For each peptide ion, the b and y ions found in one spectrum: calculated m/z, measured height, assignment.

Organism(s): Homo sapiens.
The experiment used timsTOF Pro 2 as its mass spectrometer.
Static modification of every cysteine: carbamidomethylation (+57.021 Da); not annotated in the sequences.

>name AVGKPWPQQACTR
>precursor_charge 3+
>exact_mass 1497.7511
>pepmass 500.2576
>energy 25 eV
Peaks
436.1973: 35 <y3>, 507.2344: 33 <y4>, 572.2719: 29 <y9²⁺>, 635.2930: 12 <y5>, 639.3613: 10 <b6>, 664.8300: 100 <y11²⁺>, 860.4043: 30 <y7>
END

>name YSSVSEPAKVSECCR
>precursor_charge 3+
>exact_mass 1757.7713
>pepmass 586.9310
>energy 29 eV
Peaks
553.7577: 27 <y9²⁺>, 661.7950: 39 <y11²⁺>, 711.2549: 9 <y5>, 754.8452: 100 <y13²⁺>, 810.3233: 31 <y6>, 1106.5082: 18 <y9>
END

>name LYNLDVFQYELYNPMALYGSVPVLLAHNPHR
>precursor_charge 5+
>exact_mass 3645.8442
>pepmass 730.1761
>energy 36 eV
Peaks
277.1547: 21 <b2>, 391.1976: 22 <b3>, 409.2306: 61 <y3>, 479.2725: 26 <y8²⁺>, 504.2816: 45 <b4>, 523.2736: 67 <y4>, 528.8067: 57 <y9²⁺>, 577.3331: 94 <y10²⁺>, 619.3086: 10 <b5>, 626.8673: 71 <y11²⁺>,
660.3325: 100 <y5>, 670.3833: 67 <y12²⁺>, 698.8940: 22 <y13²⁺>, 718.3770: 54 <b6>, 731.3696: 73 <y6>, 780.4257: 38 <y14²⁺>, 836.9677: 24 <y15²⁺>, 844.4537: 19 <y7>, 865.4454: 30 <b7>, 872.4863: 36 <y16²⁺>,
957.5377: 61 <y8>, 986.5329: 14 <y18²⁺>, 993.5040: 12 <b8>, 1153.6589: 75 <y10>, 1285.6100: 10 <b10>, 1339.7593: 21 <y12>, 1396.7808: 38 <y13>, 1398.6940: 41 <b11>, 1561.7573: 10 <b12>, 1672.9282: 25 <y15>,
1675.8003: 35 <b13>
END

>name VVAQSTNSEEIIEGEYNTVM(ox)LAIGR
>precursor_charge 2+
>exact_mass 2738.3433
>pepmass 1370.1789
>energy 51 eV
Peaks
345.2245: 100 <y3>, 398.2398: 73 <b4>, 529.3456: 34 <y5>, 676.3810: 40 <y6>, 775.4495: 80 <y7>, 876.4971: 59 <y8>, 990.5401: 20 <y9>, 1045.4796: 31 <b10>, 1153.6034: 16 <y10>, 1271.6478: 33 <b12>,
1339.6675: 21 <y12>, 1400.6903: 36 <b13>, 1457.7118: 71 <b14>, 1468.7101: 16 <y13>, 1586.7544: 16 <b15>
END

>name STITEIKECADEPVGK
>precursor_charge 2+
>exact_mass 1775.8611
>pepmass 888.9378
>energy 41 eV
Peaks
204.1343: 31 <y2>, 302.1711: 80 <b3>, 400.2554: 77 <y4>, 403.2187: 14 <b4>, 529.2980: 100 <y5>, 532.2613: 67 <b5>, 644.3250: 34 <y6>, 645.3454: 12 <b6>, 875.3928: 43 <y8>, 902.4829: 38 <b8>,
1004.4354: 48 <y9>, 1132.5303: 14 <y10>, 1133.5507: 14 <b10>, 1245.6144: 15 <y11>, 1248.5776: 70 <b11>, 1374.6570: 34 <y12>, 1377.6202: 16 <b12>, 1475.7046: 32 <y13>, 1573.7415: 55 <b14>
END

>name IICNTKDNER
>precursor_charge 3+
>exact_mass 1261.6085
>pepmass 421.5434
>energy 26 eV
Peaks
267.1194: 15 <y4²⁺>, 304.1616: 24 <y2>, 381.6907: 22 <y6²⁺>, 418.2045: 42 <y3>, 438.7121: 9 <y7²⁺>, 518.7275: 26 <y8²⁺>, 533.2314: 100 <y4>, 575.2695: 6 <y9²⁺>, 661.3264: 54 <y5>, 762.3741: 36 <y6>,
876.4170: 26 <y7>, 1036.4476: 8 <y8>
END

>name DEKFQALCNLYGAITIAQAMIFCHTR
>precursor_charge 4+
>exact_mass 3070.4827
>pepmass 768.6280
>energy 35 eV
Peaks
276.1666: 47 <y2>, 360.1716: 36 <b6²⁺>, 373.1718: 30 <b3>, 413.2256: 29 <y3>, 416.7136: 58 <b7²⁺>, 417.2080: 28 <y6²⁺>, 496.7289: 58 <b8²⁺>, 520.2402: 30 <b4>, 573.2562: 23 <y4>, 582.2761: 35 <y9²⁺>,
610.2924: 100 <b10²⁺>, 617.7946: 43 <y10²⁺>, 648.2988: 47 <b5>, 674.3367: 20 <y11²⁺>, 719.3359: 48 <b6>, 720.3246: 43 <y5>, 720.3348: 20 <b12²⁺>, 724.8605: 75 <y12²⁺>, 781.4025: 20 <y13²⁺>, 832.4199: 34 <b7>,
833.4087: 22 <y6>, 845.4318: 10 <y15²⁺>, 926.9635: 56 <y16²⁺>, 964.4492: 39 <y7>, 983.5055: 33 <y17²⁺>, 992.4506: 10 <b8>, 1035.4863: 11 <y8>, 1106.4935: 9 <b9>, 1163.5448: 9 <y9>, 1219.5776: 9 <b10>,
1234.5819: 44 <y10>, 1347.6660: 9 <y11>, 1510.6995: 10 <b13>
END

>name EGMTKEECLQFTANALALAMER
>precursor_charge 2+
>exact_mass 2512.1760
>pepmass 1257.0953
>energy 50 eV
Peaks
435.2020: 38 <y3>, 506.2391: 100 <y4>, 619.3232: 20 <y5>, 676.2971: 35 <b6>, 690.3604: 82 <y6>, 988.5244: 58 <y9>, 1078.4543: 90 <b9>, 1435.7362: 45 <y13>
END

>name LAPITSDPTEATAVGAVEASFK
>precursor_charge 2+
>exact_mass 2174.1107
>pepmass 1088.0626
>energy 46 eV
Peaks
282.1812: 52 <b3>, 294.1812: 16 <y2>, 381.2133: 15 <y3>, 395.2653: 42 <b4>, 452.2504: 33 <y4>, 496.3130: 52 <b5>, 581.2930: 51 <y5>, 583.3450: 36 <b6>, 680.3614: 42 <y6>, 698.3719: 100 <b7>,
751.3985: 41 <y7>, 795.4247: 14 <b8>, 808.4199: 71 <y8>, 896.4724: 27 <b9>, 907.4883: 82 <y9>, 978.5255: 7 <y10>, 1025.5150: 7 <b10>, 1079.5731: 41 <y11>, 1096.5521: 7 <b11>, 1150.6102: 29 <y12>,
1197.5997: 32 <b12>, 1268.6368: 8 <b13>, 1279.6528: 7 <y13>, 1367.7053: 32 <b14>, 1380.7006: 7 <y14>, 1424.7268: 16 <b15>, 1477.7533: 52 <y15>, 1495.7639: 28 <b16>, 1592.7803: 9 <y16>, 1594.8323: 17 <b17>,
1679.8123: 31 <y17>
END

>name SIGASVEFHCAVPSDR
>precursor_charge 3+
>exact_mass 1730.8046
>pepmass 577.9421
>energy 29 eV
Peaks
258.1448: 46 <b3>, 377.1779: 29 <y3>, 471.2165: 33 <y8²⁺>, 474.2307: 88 <y4>, 544.7451: 25 <b10²⁺>, 544.7507: 49 <y9²⁺>, 573.2991: 38 <y5>, 609.2720: 35 <y10²⁺>, 644.3250: 60 <b7>, 644.3362: 15 <y6>,
658.8062: 16 <y11²⁺>, 702.3223: 6 <y12²⁺>, 737.8408: 12 <y13²⁺>, 766.3516: 100 <y14²⁺>, 804.3669: 55 <y7>, 941.4258: 40 <y8>, 1088.4829: 53 <b10>, 1088.4941: 28 <y9>, 1217.5367: 30 <y10>, 1403.6372: 6 <y12>
END

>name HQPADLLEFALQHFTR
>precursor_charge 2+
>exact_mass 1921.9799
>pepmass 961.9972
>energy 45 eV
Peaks
266.1248: 100 <b2>, 423.2350: 34 <y3>, 549.2416: 23 <b5>, 662.3256: 26 <b6>, 688.3525: 23 <y5>, 1019.5421: 15 <y8>, 1148.5847: 29 <y9>, 1235.6418: 21 <b11>, 1261.6688: 21 <y10>, 1374.7528: 34 <y11>,
1657.8696: 8 <y14>
END

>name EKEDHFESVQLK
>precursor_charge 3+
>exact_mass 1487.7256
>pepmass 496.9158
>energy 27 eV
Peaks
387.1874: 19 <b3>, 388.2554: 30 <y3>, 487.3239: 16 <y4>, 494.2665: 83 <y8²⁺>, 502.2144: 14 <b4>, 574.3559: 100 <y5>, 615.2753: 35 <b10²⁺>, 616.3013: 17 <y10²⁺>, 639.2733: 33 <b5>, 703.3985: 91 <y6>,
786.3417: 52 <b6>, 850.4669: 17 <y7>, 1102.5527: 36 <y9>
END